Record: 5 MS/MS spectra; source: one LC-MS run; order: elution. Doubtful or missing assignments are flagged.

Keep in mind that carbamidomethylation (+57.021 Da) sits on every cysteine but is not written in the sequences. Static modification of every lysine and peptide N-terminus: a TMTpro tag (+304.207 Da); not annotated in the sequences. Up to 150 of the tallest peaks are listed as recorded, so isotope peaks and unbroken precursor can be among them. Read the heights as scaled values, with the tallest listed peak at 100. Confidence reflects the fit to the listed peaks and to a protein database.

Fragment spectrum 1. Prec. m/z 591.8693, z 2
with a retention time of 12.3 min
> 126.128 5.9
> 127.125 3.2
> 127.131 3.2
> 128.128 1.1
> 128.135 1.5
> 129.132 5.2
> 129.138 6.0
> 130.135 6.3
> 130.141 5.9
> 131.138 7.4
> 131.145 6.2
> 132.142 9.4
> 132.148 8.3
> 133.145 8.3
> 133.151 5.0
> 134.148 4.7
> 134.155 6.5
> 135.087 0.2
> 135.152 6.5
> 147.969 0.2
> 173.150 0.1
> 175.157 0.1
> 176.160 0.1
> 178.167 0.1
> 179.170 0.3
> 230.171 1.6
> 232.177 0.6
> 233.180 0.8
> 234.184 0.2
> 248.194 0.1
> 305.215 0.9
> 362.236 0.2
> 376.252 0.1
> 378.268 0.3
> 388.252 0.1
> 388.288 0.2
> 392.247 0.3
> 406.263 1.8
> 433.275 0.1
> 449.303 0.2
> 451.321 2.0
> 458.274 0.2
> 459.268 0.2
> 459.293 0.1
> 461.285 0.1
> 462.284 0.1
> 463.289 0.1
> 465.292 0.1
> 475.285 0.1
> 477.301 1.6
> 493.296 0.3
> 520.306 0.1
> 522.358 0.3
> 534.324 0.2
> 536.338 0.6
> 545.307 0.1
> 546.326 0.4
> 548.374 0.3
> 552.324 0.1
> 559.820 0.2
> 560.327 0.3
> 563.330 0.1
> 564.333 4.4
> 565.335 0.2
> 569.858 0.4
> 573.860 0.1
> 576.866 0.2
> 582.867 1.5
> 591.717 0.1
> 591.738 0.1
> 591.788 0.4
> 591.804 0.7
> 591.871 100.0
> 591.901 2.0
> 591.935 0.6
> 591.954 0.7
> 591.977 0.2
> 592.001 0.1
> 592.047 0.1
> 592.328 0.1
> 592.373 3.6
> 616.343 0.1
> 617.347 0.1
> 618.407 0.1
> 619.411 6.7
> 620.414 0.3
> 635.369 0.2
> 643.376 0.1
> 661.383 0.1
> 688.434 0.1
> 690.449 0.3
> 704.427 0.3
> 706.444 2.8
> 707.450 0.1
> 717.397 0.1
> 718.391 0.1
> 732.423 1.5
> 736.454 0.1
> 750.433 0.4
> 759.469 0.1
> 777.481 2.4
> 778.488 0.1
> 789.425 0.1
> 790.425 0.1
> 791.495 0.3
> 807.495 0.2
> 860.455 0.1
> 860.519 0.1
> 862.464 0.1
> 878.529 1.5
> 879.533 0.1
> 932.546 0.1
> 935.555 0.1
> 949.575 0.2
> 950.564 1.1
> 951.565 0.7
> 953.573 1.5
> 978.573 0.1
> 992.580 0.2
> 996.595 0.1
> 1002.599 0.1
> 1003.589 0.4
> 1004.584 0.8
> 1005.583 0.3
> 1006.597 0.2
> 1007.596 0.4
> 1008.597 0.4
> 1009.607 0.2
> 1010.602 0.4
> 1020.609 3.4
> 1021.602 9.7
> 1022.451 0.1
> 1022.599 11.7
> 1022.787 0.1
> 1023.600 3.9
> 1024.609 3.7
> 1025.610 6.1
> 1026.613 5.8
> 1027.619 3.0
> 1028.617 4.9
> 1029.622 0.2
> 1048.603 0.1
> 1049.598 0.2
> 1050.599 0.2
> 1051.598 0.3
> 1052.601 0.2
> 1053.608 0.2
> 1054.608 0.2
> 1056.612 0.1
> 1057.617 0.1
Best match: no confident match

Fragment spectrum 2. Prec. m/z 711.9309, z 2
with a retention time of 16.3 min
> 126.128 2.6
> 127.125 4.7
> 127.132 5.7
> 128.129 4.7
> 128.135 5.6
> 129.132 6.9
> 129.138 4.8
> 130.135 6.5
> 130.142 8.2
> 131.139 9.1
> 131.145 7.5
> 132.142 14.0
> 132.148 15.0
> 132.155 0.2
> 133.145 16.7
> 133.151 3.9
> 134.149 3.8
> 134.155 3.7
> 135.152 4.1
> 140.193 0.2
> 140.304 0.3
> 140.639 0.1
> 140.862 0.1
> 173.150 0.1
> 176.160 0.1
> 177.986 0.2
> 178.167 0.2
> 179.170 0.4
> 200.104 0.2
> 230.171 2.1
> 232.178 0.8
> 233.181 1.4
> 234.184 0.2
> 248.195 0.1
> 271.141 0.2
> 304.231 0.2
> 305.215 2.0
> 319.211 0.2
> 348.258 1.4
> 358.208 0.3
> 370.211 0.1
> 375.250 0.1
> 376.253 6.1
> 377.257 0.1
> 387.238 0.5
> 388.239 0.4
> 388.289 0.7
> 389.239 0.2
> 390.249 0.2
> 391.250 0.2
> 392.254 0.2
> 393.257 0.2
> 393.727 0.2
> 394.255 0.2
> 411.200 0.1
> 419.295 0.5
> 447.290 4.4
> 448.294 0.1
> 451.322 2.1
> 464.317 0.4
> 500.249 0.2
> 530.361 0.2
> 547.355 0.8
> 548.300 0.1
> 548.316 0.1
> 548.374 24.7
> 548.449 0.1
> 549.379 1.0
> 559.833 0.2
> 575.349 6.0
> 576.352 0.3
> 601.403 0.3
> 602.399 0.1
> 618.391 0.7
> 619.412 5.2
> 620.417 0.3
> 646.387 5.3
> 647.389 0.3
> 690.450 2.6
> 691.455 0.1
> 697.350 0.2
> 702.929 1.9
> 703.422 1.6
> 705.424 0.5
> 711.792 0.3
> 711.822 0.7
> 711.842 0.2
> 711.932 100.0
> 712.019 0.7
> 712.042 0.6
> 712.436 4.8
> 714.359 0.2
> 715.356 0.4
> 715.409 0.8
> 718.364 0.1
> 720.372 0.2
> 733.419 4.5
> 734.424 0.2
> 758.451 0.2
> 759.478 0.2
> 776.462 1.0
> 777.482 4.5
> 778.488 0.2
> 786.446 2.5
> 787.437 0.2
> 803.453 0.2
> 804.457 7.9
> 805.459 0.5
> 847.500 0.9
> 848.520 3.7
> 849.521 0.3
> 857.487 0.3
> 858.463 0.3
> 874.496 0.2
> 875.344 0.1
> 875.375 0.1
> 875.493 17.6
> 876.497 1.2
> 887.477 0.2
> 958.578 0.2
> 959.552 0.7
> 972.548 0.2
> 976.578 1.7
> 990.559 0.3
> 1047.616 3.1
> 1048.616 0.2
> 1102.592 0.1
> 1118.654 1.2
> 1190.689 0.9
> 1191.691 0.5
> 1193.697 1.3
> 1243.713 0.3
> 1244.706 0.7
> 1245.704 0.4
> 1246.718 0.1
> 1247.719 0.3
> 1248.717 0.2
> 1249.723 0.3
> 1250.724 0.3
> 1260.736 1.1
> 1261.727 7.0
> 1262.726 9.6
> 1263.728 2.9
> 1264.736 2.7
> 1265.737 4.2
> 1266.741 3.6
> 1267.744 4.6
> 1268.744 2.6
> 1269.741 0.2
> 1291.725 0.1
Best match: unassigned

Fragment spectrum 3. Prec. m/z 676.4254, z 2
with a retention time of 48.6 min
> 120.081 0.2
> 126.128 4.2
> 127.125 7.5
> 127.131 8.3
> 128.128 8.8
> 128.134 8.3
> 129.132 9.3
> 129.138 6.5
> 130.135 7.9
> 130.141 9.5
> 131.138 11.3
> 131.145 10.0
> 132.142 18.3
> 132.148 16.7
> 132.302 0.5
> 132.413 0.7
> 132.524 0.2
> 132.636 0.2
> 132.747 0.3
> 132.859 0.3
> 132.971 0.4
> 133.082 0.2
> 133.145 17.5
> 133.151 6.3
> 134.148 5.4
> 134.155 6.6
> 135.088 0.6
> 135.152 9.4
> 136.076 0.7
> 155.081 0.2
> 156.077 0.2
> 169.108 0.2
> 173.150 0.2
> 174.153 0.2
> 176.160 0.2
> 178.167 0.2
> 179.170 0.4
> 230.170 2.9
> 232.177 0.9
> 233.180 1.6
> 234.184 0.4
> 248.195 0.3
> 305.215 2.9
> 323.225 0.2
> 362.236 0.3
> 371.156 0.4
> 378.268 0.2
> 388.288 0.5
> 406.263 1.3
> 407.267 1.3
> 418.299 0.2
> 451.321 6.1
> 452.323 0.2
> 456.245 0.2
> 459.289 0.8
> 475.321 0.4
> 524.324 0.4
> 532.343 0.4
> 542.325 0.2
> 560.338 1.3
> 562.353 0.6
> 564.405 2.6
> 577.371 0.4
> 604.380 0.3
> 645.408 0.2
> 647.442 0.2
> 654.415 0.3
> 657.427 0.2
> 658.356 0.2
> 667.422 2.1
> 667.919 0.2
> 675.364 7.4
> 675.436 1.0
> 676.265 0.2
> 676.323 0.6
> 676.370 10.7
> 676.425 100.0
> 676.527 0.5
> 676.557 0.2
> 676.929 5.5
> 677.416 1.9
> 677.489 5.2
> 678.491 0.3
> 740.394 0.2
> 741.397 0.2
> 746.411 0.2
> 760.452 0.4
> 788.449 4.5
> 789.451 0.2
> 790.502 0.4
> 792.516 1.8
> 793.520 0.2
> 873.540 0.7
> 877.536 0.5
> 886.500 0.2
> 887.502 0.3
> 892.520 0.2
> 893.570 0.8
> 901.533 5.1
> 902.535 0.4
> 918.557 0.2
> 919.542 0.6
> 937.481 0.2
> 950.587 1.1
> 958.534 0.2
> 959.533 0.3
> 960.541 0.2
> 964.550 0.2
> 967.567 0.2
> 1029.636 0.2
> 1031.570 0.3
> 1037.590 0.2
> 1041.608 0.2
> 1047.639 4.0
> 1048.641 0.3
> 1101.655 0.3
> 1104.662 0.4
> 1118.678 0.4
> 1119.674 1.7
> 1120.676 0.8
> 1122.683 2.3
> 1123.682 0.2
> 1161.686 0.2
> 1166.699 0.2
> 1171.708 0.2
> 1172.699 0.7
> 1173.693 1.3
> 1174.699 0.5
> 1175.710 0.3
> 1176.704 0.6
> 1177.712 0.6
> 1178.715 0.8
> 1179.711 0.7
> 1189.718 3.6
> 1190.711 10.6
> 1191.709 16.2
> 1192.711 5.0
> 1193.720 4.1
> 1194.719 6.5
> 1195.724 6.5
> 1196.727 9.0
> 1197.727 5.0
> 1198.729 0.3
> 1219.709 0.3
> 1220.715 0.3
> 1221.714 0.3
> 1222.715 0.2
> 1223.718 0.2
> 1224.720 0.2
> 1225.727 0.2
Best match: PGTDLLK
Conf.: tentative, 50%
Other possibilities: nothing close
Identified fragments: 676.425 = p 2+, 132.142 = reporter ion, 133.145 = reporter ion, 132.148 = reporter ion, 131.138 = reporter ion, 131.145 = reporter ion, 130.141 = reporter ion, 135.152 = reporter ion, 129.132 = reporter ion, 128.128 = reporter ion, 128.134 = reporter ion, 127.131 = reporter ion, 130.135 = reporter ion, 127.125 = reporter ion, 134.155 = reporter ion, 129.138 = reporter ion, 133.151 = reporter ion, 451.321 = y1, 676.929 = p 2+ 13C, 134.148 = reporter ion, 901.533 = b6, 788.449 = b5, 126.128 = reporter ion, 305.215 = cleaved tag, 564.405 = y2, 667.422 = p-H2O 2+, 792.516 = y4, 560.338 = b3, 950.587 = y6, 893.570 = y5, 459.289 = b2, 873.540 = a6, 902.535 = b6 13C, 760.452 = a5, 532.343 = a3, 789.451 = b5 13C, 452.323 = y1 13C, 667.919 = p-H2O 2+ 13C, 542.325 = b3-H2O, 793.520 = y4 13C

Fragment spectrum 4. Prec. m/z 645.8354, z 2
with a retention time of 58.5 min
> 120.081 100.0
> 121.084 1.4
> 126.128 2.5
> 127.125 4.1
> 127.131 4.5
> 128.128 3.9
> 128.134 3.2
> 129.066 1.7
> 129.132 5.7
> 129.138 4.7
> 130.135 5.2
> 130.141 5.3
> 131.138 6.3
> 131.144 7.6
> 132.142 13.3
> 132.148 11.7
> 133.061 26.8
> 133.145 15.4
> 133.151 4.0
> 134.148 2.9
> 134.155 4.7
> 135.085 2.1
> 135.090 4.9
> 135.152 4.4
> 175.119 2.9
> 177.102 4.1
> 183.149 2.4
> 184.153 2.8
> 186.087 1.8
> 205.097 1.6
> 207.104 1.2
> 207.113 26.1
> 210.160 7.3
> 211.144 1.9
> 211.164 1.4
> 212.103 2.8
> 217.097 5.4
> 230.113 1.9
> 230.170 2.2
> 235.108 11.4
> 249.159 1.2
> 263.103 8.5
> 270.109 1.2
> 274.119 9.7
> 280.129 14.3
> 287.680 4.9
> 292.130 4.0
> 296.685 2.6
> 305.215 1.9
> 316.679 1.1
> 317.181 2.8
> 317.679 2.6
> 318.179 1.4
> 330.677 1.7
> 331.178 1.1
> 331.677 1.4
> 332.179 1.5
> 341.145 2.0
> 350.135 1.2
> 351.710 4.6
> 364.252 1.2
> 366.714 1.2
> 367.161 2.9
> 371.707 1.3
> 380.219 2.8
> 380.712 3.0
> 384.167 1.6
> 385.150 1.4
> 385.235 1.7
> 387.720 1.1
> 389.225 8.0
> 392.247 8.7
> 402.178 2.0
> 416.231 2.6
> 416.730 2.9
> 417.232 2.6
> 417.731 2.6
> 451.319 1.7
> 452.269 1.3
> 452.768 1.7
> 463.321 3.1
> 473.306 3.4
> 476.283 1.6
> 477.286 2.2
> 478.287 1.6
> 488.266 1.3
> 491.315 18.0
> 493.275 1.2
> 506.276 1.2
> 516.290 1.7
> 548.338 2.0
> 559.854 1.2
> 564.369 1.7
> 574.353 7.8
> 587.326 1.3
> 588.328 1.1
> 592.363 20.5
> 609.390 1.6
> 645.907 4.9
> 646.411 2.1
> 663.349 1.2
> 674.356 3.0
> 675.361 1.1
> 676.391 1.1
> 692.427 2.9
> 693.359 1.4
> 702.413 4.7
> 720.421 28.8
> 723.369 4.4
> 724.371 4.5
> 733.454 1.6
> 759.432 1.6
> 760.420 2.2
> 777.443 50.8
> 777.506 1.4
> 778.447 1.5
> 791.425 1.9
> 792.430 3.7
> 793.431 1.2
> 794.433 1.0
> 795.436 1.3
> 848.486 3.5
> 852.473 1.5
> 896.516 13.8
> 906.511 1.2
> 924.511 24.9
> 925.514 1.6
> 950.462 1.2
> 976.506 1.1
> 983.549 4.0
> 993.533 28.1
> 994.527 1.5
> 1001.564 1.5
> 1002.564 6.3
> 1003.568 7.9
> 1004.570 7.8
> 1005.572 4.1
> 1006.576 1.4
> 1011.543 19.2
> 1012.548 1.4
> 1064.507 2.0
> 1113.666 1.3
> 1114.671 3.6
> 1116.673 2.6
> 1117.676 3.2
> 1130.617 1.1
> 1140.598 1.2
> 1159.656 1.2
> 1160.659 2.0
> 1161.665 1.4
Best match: not identified

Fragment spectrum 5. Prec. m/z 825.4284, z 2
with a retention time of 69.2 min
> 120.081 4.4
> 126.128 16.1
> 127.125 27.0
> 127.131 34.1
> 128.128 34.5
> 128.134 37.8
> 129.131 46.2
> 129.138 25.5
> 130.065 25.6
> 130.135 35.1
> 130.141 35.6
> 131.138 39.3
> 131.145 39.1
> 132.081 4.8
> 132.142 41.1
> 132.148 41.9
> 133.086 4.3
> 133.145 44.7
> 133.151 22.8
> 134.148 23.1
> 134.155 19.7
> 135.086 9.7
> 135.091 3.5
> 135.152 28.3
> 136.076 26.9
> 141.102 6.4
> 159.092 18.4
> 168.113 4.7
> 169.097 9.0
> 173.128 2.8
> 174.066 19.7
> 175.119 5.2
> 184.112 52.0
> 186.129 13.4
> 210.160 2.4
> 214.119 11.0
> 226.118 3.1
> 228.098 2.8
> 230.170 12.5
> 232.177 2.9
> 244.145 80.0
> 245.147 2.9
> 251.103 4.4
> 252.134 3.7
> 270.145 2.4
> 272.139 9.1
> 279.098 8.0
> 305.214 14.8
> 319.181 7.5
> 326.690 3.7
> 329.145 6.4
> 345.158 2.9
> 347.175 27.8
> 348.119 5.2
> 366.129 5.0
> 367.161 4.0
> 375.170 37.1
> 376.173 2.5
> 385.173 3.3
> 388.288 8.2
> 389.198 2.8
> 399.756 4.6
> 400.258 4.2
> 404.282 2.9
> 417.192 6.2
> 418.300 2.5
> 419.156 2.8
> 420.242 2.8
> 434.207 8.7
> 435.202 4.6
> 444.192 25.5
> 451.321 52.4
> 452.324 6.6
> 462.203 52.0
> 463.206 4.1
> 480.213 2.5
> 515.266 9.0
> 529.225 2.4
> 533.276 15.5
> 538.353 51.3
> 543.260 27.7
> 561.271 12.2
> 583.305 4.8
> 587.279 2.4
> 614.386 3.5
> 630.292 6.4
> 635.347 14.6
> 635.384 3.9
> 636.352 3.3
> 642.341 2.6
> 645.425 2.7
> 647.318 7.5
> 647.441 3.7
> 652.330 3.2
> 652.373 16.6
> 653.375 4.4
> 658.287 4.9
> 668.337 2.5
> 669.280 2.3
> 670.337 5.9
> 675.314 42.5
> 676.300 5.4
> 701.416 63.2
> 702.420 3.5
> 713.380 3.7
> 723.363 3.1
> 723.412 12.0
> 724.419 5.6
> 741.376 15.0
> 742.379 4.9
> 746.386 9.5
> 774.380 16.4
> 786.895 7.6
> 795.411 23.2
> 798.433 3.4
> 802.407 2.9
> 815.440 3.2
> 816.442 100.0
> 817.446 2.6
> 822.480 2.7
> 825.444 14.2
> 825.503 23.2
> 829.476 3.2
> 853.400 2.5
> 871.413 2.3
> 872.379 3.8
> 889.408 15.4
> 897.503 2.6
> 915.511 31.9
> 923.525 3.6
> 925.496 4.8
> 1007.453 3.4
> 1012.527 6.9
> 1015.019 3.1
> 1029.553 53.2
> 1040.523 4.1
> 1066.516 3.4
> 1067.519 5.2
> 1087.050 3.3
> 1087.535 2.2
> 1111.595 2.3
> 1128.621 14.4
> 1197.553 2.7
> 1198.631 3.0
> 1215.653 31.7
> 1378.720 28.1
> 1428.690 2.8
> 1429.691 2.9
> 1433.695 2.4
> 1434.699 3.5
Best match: no confident match

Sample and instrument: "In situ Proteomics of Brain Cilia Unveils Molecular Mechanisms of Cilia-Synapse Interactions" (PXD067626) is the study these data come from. The sample was obtained from Mus musculus. Protease used: trypsin. Ions fragmented via HCD.